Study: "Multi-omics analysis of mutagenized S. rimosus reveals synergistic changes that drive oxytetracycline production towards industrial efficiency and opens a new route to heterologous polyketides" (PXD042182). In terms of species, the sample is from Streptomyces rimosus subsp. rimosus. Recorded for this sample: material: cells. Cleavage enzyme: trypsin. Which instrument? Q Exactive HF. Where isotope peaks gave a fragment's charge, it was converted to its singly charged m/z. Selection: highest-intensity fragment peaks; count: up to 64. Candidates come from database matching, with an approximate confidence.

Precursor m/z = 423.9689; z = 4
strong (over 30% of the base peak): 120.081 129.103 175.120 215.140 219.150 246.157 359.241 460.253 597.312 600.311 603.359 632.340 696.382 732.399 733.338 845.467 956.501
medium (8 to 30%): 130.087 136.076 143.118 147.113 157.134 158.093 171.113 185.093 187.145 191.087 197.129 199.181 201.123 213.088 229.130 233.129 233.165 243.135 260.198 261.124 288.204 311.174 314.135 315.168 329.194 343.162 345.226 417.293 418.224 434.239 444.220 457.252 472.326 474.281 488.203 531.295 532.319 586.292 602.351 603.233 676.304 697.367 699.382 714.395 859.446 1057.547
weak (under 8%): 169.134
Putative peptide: KEDDDFKNQTLIAR 90%
Formula: C72H117N21O26
Calculated monoisotopic mass: 1691.8479 Da
Explained intensity: 23%
Bond coverage: 6 of 13
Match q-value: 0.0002
From protein: DUF3558 domain-containing protein (SRIMR7_21605, A0ABY3Z5E9)
Peak labels: y1 at 175.120 | imm. F at 120.081 | y3 at 359.241 | y2 at 246.157 | y4 at 472.326 | y1-17 at 158.093 | y2-17 at 229.130 | b5 at 603.233 | b4 at 488.203